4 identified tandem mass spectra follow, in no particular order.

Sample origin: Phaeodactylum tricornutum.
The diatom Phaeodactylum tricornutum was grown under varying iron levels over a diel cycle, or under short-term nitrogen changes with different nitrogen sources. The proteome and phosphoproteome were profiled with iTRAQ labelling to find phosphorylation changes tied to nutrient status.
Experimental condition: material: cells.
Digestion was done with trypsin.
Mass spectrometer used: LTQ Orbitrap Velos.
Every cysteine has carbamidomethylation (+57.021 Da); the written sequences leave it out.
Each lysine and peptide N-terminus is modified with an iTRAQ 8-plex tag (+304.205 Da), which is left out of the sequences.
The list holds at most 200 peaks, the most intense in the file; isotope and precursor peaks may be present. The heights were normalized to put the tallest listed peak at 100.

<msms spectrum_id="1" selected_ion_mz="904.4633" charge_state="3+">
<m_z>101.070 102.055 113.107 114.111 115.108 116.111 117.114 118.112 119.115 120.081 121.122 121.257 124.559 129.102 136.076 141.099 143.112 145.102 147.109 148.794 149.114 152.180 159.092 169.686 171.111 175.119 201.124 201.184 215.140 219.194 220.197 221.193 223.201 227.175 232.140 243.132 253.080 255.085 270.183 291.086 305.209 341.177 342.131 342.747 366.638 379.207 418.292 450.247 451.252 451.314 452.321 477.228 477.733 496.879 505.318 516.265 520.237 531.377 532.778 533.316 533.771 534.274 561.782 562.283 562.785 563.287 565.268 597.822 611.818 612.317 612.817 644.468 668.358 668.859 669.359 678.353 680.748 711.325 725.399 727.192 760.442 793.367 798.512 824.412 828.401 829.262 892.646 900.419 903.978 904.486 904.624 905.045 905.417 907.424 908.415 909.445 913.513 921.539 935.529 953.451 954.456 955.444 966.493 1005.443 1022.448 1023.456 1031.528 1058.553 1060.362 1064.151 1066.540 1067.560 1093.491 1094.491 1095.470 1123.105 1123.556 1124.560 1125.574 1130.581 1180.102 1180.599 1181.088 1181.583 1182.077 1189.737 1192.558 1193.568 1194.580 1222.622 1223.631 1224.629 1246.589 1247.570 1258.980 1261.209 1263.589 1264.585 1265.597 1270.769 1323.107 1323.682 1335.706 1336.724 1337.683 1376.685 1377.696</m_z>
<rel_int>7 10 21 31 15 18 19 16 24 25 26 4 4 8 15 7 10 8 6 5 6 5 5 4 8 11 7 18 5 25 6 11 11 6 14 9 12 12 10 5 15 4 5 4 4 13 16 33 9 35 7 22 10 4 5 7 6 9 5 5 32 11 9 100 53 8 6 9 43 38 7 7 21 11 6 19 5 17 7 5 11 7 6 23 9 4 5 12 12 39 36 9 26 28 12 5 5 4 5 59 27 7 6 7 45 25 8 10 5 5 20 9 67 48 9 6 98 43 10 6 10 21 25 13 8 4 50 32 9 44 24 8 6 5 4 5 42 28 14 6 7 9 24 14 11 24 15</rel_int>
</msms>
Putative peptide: SCSALELGVLLAVADNDLDAFGR at M+1
Probability correct: 0.99
Alternative assignments: nothing close
Monoisotopic mass: 2709.3950 Da | Source protein: Regulatory proteasome non-atpase subunit 12 (RPN12, B7FZY2) | Stretches of unproven order: S1-L10
Annotation:
* 102.055 = imm(E)
* 113.107 = tag reporter
* 114.111 = tag reporter
* 115.108 = tag reporter
* 116.111 = tag reporter
* 117.114 = tag reporter
* 118.112 = tag reporter
* 119.115 = tag reporter
* 121.122 = tag reporter
* 175.119 = y1
* 232.140 = y2
* 270.183 = internal-LGV
* 379.207 = y3
* 450.247 = y4
* 451.252 = y4 iso1
* 565.268 = y5
* 678.353 = y6
* 793.367 = y7
* 907.424 = y8
* 1005.443 = y9-NH3
* 1022.448 = y9
* 1023.456 = y9 iso1
* 1093.491 = y10
* 1094.491 = y10 iso1
* 1192.558 = y11
* 1193.568 = y11 iso1
* 1194.580 = y11 iso2
* 1246.589 = y12-NH3
* 1263.589 = y12
* 1264.585 = y12 iso1
* 1265.597 = y12 iso2
* 1376.685 = y13
* 1377.696 = y13 iso1

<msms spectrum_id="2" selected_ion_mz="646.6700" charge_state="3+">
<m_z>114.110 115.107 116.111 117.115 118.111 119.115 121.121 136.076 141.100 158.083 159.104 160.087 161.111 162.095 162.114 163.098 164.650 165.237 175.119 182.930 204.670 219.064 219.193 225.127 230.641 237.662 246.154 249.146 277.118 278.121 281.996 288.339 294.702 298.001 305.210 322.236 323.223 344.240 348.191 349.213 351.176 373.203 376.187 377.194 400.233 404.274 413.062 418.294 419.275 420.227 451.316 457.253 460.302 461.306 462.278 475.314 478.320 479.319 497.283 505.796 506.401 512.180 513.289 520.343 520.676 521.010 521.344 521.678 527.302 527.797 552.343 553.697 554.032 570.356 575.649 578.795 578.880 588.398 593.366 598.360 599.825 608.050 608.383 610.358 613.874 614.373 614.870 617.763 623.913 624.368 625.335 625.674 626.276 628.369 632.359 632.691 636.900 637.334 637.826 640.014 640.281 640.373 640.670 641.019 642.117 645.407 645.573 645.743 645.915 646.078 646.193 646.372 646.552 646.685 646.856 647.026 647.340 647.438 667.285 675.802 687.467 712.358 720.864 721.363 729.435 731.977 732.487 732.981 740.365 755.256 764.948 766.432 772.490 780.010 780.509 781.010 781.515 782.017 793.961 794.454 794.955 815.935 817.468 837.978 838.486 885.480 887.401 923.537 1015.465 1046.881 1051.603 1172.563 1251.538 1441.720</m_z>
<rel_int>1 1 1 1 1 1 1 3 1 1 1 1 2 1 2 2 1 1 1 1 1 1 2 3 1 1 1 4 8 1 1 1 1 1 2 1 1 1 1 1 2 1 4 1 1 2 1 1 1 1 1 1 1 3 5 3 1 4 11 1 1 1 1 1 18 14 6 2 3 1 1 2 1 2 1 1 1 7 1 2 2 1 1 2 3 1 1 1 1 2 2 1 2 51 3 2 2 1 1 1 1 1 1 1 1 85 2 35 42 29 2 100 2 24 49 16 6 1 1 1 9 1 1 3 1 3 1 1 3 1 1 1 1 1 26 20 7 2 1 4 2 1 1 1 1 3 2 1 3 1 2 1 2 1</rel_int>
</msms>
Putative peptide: VALVYGQM[Dioxidation]NEPPGAR
Probability correct: 0.90
Alternative assignments: nothing close
Monoisotopic mass: 1936.9984 Da | Source protein: ATP synthase subunit beta, chloroplastic (atpB, A0T0D2) | Stretches of unproven order: Y5-M8, N9-E10, P12-G13
Annotation:
* 114.110 = tag reporter
* 115.107 = tag reporter
* 116.111 = tag reporter
* 117.115 = tag reporter
* 118.111 = tag reporter
* 119.115 = tag reporter
* 121.121 = tag reporter
* 136.076 = imm(Y)
* 175.119 = y1
* 246.154 = y2
* 249.146 = y5 2+
* 305.210 = intact tag
* 400.233 = y4
* 404.274 = b1
* 475.314 = b2
* 497.283 = y5
* 588.398 = b3
* 617.763 = y11-NH3 2+
* 626.276 = y11 2+
* 640.670 = parent-H2O 3+
* 667.285 = y12-NH3 2+
* 675.802 = y12 2+
* 687.467 = b4
* 740.365 = y7
* 1251.538 = y11
* 1441.720 = b10

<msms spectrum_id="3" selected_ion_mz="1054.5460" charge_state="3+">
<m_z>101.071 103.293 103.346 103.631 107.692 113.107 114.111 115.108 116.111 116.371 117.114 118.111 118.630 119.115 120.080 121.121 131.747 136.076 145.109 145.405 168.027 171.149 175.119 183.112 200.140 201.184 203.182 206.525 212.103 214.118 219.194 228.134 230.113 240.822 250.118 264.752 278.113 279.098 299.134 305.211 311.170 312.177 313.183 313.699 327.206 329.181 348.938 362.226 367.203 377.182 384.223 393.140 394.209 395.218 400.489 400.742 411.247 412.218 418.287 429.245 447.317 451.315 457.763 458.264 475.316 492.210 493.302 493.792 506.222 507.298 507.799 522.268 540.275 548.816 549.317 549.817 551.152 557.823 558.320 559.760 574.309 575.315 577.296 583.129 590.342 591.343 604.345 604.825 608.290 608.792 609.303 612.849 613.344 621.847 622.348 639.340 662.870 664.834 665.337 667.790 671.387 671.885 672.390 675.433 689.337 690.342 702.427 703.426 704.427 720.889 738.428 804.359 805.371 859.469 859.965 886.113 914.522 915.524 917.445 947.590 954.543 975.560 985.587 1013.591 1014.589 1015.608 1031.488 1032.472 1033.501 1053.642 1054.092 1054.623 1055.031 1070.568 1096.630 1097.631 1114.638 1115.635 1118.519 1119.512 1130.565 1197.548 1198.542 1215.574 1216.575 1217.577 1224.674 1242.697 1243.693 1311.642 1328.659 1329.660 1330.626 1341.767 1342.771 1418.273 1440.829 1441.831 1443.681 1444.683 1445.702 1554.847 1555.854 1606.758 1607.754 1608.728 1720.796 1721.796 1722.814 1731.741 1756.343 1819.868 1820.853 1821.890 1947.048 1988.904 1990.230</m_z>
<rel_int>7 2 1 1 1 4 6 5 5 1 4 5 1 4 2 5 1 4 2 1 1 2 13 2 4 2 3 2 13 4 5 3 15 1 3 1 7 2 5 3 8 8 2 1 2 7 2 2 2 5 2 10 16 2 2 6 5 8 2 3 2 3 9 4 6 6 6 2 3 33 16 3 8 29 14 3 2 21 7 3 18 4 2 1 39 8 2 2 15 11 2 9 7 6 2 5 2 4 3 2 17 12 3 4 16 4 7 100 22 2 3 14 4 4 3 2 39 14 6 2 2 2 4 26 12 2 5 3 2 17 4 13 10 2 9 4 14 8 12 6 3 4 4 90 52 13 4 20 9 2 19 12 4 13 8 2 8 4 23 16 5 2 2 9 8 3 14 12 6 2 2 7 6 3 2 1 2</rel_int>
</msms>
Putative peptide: GLDIPNVTQVVNYDLPSNIDDYVHR at M+1
Probability correct: 0.99
Alternative assignments: nothing close
Monoisotopic mass: 3159.6143 Da | Source protein: RNA helicase (PTTT1_LOCUS12444, A0A8J9X0P2) | Stretches of unproven order: G1-L2, P5-N6, V23-H24
Annotation:
* 101.071 = imm(Q)
* 113.107 = tag reporter
* 114.111 = tag reporter
* 115.108 = tag reporter
* 116.111 = tag reporter
* 117.114 = tag reporter
* 118.111 = tag reporter
* 119.115 = tag reporter
* 121.121 = tag reporter
* 136.076 = imm(Y)
* 175.119 = y1
* 200.140 = internal-QV-CO
* 212.103 = internal-PN
* 214.118 = internal-NV
* 228.134 = internal-QV
* 230.113 = internal-TQ
* 250.118 = internal-NY-CO
* 278.113 = internal-NY
* 279.098 = internal-YD
* 299.134 = internal-PSN
* 305.211 = intact tag
* 311.170 = internal-PNV
* 329.181 = internal-VTQ
* 377.182 = internal-VNY
* 393.140 = internal-NYD
* 411.247 = y3
* 412.218 = internal-PNVT
* 447.317 = a2
* 475.316 = b2
* 492.210 = internal-VNYD
* 506.222 = internal-NYDL
* 540.275 = internal-PNVTQ
* 559.760 = y9 2+
* 574.309 = y4
* 575.315 = y4 iso1
* 590.342 = b3
* 591.343 = b3 iso1
* 608.290 = y10 2+
* 608.792 = y10 2+ iso1
* 639.340 = internal-PNVTQV
* 664.834 = y11 2+
* 665.337 = y11 2+ iso1
* 675.433 = a4
* 689.337 = y5
* 690.342 = y5 iso1
* 703.426 = b4
* 704.427 = b4 iso1
* 804.359 = y6
* 914.522 = b6
* 915.524 = b6 iso1
* 917.445 = y7
* 1013.591 = b7
* 1014.589 = b7 iso1
* 1031.488 = y8
* 1096.630 = b8-H2O
* 1097.631 = b8-H2O iso1
* 1114.638 = b8
* 1115.635 = b8 iso1
* 1118.519 = y9
* 1197.548 = y10-H2O
* 1198.542 = y10-NH3
* 1215.574 = y10
* 1216.575 = y10 iso1
* 1217.577 = y10 iso2
* 1224.674 = b9-H2O
* 1242.697 = b9
* 1243.693 = b9 iso1
* 1311.642 = y11-NH3
* 1328.659 = y11
* 1329.660 = y11 iso1
* 1341.767 = b10
* 1342.771 = b10 iso1
* 1440.829 = b11
* 1441.831 = b11 iso1
* 1443.681 = y12
* 1444.683 = y12 iso1
* 1606.758 = y13
* 1607.754 = y13 iso1
* 1720.796 = y14
* 1721.796 = y14 iso1
* 1722.814 = y14 iso2
* 1819.868 = y15

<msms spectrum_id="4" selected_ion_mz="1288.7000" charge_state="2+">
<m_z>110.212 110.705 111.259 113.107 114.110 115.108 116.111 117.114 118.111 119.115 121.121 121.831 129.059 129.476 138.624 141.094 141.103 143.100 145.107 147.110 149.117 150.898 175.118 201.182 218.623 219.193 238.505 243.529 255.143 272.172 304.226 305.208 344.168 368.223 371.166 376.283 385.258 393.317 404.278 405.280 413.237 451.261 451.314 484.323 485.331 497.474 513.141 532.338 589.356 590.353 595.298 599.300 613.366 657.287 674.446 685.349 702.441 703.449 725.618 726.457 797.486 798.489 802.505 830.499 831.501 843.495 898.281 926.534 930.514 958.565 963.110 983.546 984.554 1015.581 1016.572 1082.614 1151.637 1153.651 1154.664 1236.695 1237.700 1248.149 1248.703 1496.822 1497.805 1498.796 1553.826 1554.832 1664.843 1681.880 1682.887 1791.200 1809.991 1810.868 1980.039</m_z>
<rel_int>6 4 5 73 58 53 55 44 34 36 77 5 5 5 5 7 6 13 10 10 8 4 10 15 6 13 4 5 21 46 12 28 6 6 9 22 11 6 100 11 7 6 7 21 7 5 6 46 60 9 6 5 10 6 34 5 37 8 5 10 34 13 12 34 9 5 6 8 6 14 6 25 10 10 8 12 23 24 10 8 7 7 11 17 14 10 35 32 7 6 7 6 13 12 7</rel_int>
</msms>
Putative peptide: VQGIQQGPYM[Oxidation]AVGEALEVIPR at M+1
Probability correct: 0.90
Alternative assignments: VQGIQQGP[Oxidation]YMAVGEALEVIPR at M+1 (confidence 0.10)
Monoisotopic mass: 2574.3783 Da | Source protein: T-complex protein 1 subunit gamma (PHATRDRAFT_21789, B7G4D0) | Stretches of unproven order: P8-M10
Annotation, taking the likeliest candidate:
* 113.107 = tag reporter
* 114.110 = tag reporter
* 115.108 = tag reporter
* 116.111 = tag reporter
* 117.114 = tag reporter
* 118.111 = tag reporter
* 119.115 = tag reporter
* 121.121 = tag reporter
* 175.118 = y1
* 255.143 = y2-NH3
* 272.172 = y2
* 368.223 = y3-NH3
* 376.283 = a1
* 385.258 = y3
* 404.278 = b1
* 405.280 = b1 iso1
* 413.237 = internal-ALEV
* 484.323 = y4
* 485.331 = y4 iso1
* 532.338 = b2
* 589.356 = b3
* 613.366 = y5
* 674.446 = a4
* 702.441 = b4
* 703.449 = b4 iso1
* 726.457 = y6
* 797.486 = y7
* 798.489 = y7 iso1
* 802.505 = a5
* 830.499 = b5
* 831.501 = b5 iso1
* 926.534 = y8
* 958.565 = b6
* 983.546 = y9
* 984.554 = y9 iso1
* 1015.581 = b7
* 1082.614 = y10
* 1153.651 = y11
* 1154.664 = y11 iso1
* 1236.695 = y12-CH4SO
* 1237.700 = y12-CH4SO iso1
* 1553.826 = y15-CH4SO
* 1554.832 = y15-CH4SO iso1
* 1681.880 = y16-CH4SO
* 1682.887 = y16-CH4SO iso1
* 1980.039 = y19-CH4SO